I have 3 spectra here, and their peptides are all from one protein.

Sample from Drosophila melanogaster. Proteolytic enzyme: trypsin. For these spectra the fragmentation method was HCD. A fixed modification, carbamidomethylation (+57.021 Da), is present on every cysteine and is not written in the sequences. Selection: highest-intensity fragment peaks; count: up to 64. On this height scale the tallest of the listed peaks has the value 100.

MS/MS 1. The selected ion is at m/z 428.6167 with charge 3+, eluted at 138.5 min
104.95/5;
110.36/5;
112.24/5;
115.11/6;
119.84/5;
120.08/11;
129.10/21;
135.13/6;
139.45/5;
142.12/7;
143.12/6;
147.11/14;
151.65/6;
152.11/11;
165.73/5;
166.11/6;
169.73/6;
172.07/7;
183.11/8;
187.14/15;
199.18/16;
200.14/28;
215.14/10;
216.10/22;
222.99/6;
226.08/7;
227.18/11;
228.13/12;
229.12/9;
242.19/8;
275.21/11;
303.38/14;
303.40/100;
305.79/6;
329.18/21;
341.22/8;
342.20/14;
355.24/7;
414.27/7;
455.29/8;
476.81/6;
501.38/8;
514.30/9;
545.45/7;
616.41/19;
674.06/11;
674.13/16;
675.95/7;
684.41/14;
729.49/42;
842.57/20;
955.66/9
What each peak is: y1 = 147.11, y2 = 275.21, y4 = 501.38, y5 = 616.41, y6 = 729.49, y7 = 842.57, y8 = 955.66, b2 = 215.14, b3 = 329.18, y1-H2O = 129.10, a2 = 187.14, int. NLL = 341.22, int. LLD = 342.20, int. LLLD = 455.29
Sequence: LTNLLLDLLKK
Probability correct: 99%

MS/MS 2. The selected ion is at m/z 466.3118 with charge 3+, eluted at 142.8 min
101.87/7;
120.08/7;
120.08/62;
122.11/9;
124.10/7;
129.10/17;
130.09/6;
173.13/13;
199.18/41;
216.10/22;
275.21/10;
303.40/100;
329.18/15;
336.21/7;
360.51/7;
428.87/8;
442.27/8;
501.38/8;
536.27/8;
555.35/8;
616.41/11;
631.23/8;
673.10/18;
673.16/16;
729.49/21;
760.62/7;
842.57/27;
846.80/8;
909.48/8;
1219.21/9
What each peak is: y2 = 275.21, y4 = 501.38, y5 = 616.41, y6 = 729.49, y7 = 842.57, b4 = 442.27, b5 = 555.35, y1-H2O = 129.10, y1-NH3 = 130.09, a2 = 199.18, int. LTN = 329.18
Sequence: LLTNLLLDLLKK
Probability correct: 99%

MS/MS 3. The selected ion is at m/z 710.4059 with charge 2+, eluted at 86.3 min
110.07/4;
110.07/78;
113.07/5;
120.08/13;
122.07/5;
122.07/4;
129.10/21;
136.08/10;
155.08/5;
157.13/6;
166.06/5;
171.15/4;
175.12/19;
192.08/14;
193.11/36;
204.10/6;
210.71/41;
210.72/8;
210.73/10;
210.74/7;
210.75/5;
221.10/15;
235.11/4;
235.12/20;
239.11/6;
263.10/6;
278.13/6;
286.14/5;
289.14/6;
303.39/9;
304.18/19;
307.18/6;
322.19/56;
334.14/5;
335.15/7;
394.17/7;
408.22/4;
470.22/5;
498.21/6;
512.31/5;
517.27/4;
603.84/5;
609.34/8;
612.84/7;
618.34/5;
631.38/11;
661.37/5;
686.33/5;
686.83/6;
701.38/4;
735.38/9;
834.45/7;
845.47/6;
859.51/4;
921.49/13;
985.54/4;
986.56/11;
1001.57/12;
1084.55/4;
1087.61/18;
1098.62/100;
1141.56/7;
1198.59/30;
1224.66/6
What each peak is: y1 = 175.12, y5 = 631.38, y7 = 845.47, y9 = 1001.57, y10 = 1098.62, y11^2 = 618.34, b3 = 322.19, y11-H2O^2 = 609.34, b3-H2O = 304.18, a2 = 157.13, int. PG = 155.08, int. HP = 235.12, H immonium = 110.07
Sequence: ALHPGVVDTEIIR
Probability correct: 99%

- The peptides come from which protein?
  NADP-retinol dehydrogenase (CG30491;CG30495, Q7JUS1).

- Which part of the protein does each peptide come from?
  LLTNLLLDLLKK (159-170), LTNLLLDLLKK (160-170), ALHPGVVDTEIIR (233-245).

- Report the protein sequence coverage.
  In residues: 25 of 331, or 8%.